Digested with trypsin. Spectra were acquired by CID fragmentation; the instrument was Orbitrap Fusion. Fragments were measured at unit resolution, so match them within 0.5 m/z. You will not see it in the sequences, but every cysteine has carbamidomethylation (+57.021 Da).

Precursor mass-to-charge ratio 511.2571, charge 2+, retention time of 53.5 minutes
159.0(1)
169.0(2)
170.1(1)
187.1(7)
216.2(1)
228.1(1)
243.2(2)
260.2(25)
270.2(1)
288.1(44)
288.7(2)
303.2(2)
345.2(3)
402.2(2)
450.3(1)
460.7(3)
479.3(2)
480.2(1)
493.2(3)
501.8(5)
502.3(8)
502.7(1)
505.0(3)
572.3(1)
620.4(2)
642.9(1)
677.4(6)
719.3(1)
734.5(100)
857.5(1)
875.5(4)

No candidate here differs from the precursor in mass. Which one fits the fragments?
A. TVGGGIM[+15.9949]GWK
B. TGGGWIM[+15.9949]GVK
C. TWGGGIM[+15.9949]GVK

Selected: C, TWGGGIM[+15.9949]GVK. Series b and y, matched ions: 2 for A, 8 for B and 12 for C.

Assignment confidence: 99%
Fragment assignments:
y8 734.5
b2 288.1
a2 260.2
prec-18(2+) 502.3
y7 677.4
b9 875.5
b3 345.2
y9(2+) 460.7
y6 620.4
y3 303.2
y4 450.3
b7 719.3
b6 572.3